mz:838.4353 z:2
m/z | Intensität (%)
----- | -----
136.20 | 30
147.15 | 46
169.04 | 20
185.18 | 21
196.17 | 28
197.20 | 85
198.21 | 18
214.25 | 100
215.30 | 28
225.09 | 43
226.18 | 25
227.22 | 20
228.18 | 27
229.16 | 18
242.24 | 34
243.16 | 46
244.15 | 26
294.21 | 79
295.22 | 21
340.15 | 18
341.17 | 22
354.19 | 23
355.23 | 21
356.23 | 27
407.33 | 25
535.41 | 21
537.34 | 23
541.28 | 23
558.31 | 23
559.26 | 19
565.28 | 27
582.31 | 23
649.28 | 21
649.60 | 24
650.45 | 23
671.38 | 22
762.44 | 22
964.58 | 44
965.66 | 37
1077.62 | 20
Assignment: QLENNISDINQIFK 99%
Calculated mass: 1674.8577 Da | Mass error: -1.0 ppm | Bonds covered: 9 of 13 | Neutral mass: 1674.856 Da
Ions assigned: [(147.15, "y(1)"), (214.25, "a(2)"), (225.09, "b(2)-17"), (242.24, "b(2)"), (294.21, "y(2)"), (354.19, "b(3)-17"), (407.33, "y(3)"), (535.41, "y(4)"), (582.31, "b(5)-17"), (649.60, "y(5)"), (762.44, "y(6)"), (964.58, "y(8)"), (1077.62, "y(9)")]

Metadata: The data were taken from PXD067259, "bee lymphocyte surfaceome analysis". Taxonomy: Apis mellifera. Sample details: material: hemocytes; extract: cell-surface tryptic shaving peptides. Proteins were proteolysed with trypsin. Instrument: Orbitrap Exploris 240 (fragmentation by HCD). Fragment m/z values are accurate only to about 0.5.